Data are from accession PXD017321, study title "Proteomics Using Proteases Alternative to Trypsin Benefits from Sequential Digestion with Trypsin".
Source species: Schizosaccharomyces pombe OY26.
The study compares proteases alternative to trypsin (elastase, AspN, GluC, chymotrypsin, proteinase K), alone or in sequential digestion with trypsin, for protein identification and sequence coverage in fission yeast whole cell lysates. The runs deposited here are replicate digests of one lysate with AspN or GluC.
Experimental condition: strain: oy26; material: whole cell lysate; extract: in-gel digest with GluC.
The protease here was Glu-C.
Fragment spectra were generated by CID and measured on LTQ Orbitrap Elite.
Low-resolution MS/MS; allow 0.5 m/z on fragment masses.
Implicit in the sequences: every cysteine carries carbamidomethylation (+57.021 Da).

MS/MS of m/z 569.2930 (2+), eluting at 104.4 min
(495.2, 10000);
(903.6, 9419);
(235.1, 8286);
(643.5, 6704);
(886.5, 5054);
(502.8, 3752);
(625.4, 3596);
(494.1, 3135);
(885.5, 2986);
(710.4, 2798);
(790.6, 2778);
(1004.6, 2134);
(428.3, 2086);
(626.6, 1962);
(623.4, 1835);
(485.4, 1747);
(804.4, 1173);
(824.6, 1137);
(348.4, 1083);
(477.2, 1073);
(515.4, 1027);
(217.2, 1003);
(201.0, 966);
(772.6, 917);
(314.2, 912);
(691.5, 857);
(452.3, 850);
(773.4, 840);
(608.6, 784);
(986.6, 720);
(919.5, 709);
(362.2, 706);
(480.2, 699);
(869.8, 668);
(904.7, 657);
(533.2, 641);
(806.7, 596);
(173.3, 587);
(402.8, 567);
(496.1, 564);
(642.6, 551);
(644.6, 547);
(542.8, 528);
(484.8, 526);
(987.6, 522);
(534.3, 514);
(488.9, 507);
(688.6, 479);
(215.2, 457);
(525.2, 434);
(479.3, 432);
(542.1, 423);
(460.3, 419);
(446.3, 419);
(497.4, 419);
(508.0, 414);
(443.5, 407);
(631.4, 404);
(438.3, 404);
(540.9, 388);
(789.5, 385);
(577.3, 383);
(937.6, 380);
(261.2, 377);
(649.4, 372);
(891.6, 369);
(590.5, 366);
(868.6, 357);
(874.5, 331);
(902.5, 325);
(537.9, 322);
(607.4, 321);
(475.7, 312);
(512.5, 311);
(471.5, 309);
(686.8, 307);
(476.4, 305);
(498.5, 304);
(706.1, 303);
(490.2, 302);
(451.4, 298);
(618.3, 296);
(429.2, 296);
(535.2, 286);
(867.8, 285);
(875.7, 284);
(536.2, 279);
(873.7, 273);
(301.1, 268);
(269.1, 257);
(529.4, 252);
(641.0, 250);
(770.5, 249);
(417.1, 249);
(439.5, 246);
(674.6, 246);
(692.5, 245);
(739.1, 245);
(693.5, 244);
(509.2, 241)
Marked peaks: y2 +TD 235.1; y3 +I 348.4; y4 +F 495.2; y5 +Q 623.4; y6 +S 710.4; y7 +N 824.6; y8 +L 937.6; b2 +SL 201.0; b3 +L 314.2; b4 +N 428.3; b5 +S 515.4; b6 +Q 643.5; b7 +F 790.6; b8 +I 903.6; b9 +T 1004.6; y2-H2O 217.2; y4-H2O 477.2; y8-H2O 919.5; b6-H2O 625.4; b7-H2O 772.6; b8-H2O 885.5; b8-NH3 886.5; b9-H2O 986.6; b4 iso1 429.2; y4 iso1 496.1; b6-H2O iso1 626.6; b6 iso1 644.6; b8 iso1 904.7
Ranking: {"SLLNSQFITD": "high"}
PTMs: none; Formula: C50H80N12O18; Source protein: Eukaryotic translation initiation factor 4 gamma (tif471, Q10475); Protein positions: 795-804; Observed mass: 1136.571 Da; Specificity: one end was not made by the enzyme; Residues the ladder does not order: S1-L2